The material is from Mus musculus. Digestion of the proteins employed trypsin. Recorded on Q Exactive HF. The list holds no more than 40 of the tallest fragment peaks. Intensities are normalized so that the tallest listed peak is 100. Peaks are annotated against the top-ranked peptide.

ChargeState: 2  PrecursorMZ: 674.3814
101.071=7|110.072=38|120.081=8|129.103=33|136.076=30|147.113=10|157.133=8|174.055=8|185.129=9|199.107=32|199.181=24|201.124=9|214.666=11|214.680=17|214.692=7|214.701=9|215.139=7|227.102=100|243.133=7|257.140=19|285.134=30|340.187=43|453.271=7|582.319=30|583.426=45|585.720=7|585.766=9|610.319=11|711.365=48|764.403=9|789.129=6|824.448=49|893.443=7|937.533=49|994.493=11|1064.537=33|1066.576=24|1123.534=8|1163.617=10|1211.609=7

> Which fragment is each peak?
147.113  y1
610.319  y5
711.365  y6
824.448  y7
937.533  y8
1066.576  y9
1163.617  y10
582.319  y10++
185.129  b2
129.103  y1-H2O
157.133  a2
340.187  internal PEI
453.271  internal PEII
101.071  Q immonium
136.076  Y immonium

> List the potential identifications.
LAPEIITATQYK
Assignment confidence: 99%
Further peaks fit a co-eluting peptide: LLETESFQLNR/2 at m/z 675.36, with y6 764.403, y7 893.443, y8 994.493, y9 1123.534